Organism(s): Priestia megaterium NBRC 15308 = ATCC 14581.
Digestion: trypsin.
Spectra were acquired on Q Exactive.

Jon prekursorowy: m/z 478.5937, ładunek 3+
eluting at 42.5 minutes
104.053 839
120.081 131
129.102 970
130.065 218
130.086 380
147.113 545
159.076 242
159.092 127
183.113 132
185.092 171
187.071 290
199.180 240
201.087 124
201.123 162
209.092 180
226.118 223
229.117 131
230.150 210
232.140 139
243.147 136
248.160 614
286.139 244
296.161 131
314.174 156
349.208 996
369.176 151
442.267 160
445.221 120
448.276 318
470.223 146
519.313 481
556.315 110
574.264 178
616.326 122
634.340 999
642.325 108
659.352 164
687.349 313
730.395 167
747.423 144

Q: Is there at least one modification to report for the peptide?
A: No, there is none to report.

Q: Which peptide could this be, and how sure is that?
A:
- MNKAELIDAVTTK (high)

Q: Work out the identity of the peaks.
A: 147.113 is y1, 248.160 is y2, 349.208 is y3, 448.276 is y4, 519.313 is y5, 634.340 is y6, 747.423 is y7, 445.221 is b4, 574.264 is b5, 687.349 is b6, 129.102 is y1-H2O, 130.086 is y1-NH3, 230.150 is y2-H2O, 616.326 is y6-H2O, 730.395 is y7-NH3, 659.352 is a6, 159.076 is internal-DA-CO, 183.113 is internal-VT-H2O, 187.071 is internal-DA, 201.087 is internal-AE, 201.123 is internal-VT, 229.117 is internal-ID, 243.147 is internal-NK, 286.139 is internal-DAV, 442.267 is internal-KAEL, 104.053 is imm. M

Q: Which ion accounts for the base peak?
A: At m/z 634.340: y6, corresponding to the last 6 residues (DAVTTK), charge 1+.